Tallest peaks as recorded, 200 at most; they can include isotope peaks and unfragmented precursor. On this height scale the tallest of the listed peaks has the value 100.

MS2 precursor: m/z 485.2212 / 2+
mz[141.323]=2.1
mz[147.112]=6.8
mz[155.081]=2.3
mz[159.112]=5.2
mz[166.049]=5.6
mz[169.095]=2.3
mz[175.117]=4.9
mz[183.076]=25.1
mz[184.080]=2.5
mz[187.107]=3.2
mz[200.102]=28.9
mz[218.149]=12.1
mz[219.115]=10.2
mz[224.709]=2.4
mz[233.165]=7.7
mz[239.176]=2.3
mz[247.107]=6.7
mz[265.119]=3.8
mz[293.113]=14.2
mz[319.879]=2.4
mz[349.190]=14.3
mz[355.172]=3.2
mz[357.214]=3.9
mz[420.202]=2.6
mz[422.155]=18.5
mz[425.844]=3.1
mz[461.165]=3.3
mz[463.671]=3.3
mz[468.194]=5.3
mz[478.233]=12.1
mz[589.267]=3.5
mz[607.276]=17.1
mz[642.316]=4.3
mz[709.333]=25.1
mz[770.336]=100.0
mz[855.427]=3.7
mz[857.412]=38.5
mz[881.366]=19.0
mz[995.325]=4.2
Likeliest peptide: AQYEEMAK
How sure: secure, 99%
Formula: C41H64N10O15S | Matched intensity: 65% | Bonds covered: 6 of 7 | From protein: Keratin, type II cytoskeletal 7 (KRT7, P08729) | Residues the ladder does not order: A1-Q2
Peaks accounted for: 147.112 = y1 | 218.149 = y2 | 349.190 = y3 | 478.233 = y4 | 607.276 = y5 | 770.336 = y6 | 200.102 = b2 | 589.267 = y5-H2O | 881.366 = y7-NH3 | 183.076 = b2-NH3 | 265.119 = int YE-CO | 293.113 = int YE | 422.155 = int YEE | 461.165 = int EEMA | 184.080 = b2-NH3+i

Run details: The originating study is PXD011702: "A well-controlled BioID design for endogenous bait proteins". The sample was taken from Homo sapiens. Conditions of this sample: strain: HCT116; material: cells; treatment: doxorubicin and biotin; dose: doxorubicin 1 µM; biotin 50 µM; time: 24 h; medium: McCoy's 5A with dialyzed FBS; extract: streptavidin enrichment of biotinylated proteins. For digestion, trypsin was used. The mass spectrometer used for acquisition was Q Exactive. Multiply charged fragments may be listed at their singly charged m/z, since the data were charge-deconvoluted.